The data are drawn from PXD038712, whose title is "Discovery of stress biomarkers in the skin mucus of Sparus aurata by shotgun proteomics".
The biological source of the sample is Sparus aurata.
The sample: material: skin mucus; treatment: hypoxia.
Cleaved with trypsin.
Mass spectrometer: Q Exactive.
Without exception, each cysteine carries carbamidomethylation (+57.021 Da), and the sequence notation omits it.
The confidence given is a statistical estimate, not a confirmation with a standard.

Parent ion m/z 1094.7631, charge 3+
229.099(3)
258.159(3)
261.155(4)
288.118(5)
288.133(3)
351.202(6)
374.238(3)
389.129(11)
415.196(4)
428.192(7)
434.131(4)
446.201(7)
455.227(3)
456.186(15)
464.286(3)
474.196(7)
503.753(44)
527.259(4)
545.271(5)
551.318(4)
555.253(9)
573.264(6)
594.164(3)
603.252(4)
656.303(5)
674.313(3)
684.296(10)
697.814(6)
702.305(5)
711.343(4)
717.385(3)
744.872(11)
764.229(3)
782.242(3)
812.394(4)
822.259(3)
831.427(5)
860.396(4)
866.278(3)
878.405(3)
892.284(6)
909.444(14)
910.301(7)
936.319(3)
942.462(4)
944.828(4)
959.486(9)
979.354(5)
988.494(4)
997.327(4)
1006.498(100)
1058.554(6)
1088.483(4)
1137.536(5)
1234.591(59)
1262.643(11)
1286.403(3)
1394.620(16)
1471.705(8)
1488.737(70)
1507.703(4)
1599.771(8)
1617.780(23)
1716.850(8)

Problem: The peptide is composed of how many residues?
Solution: 28 residues.

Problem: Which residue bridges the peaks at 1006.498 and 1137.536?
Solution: Here the gap is 131.038, a match for methionine (M) with its residue mass of 131.040.

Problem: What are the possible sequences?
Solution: TDGCCSTQSCECNTNLCPMPPTCSLGFK
Confidence: near certain

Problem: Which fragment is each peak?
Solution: int(PM) (229.099), y3 (351.202), int(CPM) (389.129), b4 (434.131), y8^2 (455.227), int(PPTC) (456.186), y4 (464.286), y9^2 (503.753), y5 (551.318), b5 (594.164), int(PPTCSL) (656.303), y12^2 (697.814), y6 (711.343), b7-18 (764.229), b7 (782.242), y7 (812.394), b8-18 (892.284), y8 (909.444), b8 (910.301), y9-18 (988.494), b9 (997.327), y9 (1006.498), y10 (1137.536), y11 (1234.591), b11 (1286.403), y12 (1394.620), y13 (1507.703)
Likely co-fragmented peptide: EGTWVEPEGFVQNNTQLNK (2+, m/z 1095.53): y2 (261.155), b3 (288.118), y3 (374.238), b4 (474.196), b5 (573.264), b6 (702.305), y6 (717.385), y7 (831.427), y8 (959.486), y9 (1058.554), y11 (1262.643), y13 (1488.737), y14 (1617.780), y15 (1716.850)